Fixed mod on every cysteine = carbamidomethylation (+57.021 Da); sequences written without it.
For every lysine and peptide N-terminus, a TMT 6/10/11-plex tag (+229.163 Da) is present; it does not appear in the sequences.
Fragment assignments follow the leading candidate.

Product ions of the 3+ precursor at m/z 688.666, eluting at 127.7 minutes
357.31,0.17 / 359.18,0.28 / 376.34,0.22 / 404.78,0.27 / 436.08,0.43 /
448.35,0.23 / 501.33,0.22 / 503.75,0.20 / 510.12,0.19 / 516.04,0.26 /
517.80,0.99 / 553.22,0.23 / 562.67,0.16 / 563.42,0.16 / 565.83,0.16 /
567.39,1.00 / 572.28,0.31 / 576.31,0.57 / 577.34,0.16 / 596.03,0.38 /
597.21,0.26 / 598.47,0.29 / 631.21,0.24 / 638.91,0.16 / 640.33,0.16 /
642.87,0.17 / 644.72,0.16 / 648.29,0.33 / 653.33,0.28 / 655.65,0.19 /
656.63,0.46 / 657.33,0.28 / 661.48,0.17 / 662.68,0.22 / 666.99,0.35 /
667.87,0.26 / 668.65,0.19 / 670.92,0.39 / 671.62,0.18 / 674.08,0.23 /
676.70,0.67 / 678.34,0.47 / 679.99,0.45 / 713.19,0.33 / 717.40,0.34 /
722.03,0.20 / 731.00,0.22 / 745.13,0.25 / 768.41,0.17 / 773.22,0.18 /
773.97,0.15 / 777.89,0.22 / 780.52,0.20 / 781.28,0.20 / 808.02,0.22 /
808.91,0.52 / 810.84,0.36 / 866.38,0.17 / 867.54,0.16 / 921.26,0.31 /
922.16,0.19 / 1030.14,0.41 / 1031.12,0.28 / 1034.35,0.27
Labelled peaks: y5 = 576.31, y6 +H = 713.19, y9 +SDD = 1030.14, y10^2+ +L = 572.28, b4 = 648.29, b6 +CL = 921.26, b7 +L = 1034.35, b10^2+ +SDD = 676.70, b13^2+ +HGA = 808.91, b12^2+ or y13-H2O^2+ = 773.22, y5 isotope = 577.34, b6 isotope = 922.16, y9 isotope = 1031.12
Matches:
1) DGVFCLLSDDHGASWR [0.99]
Modified residues: only the fixed ones; Elemental formula: C87[13C]4H135N24[15N]O28S; Theoretical neutral mass: 2062.9734 Da; Explained intensity: 24%; From protein: Sialidase-1 (NEU1, Q99519); Measured neutral mass: 2062.976 Da; Order not shown by the fragments: D1-F4, C5-L6, S8-D10, G12-A13, S14-R16

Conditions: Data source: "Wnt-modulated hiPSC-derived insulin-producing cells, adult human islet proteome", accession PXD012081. Sample organism: Homo sapiens. enzyme=trypsin. For these measurements the instrument was Orbitrap Fusion and fragmentation was done by CID. Fragments were measured at unit resolution, so match them within 0.5 m/z.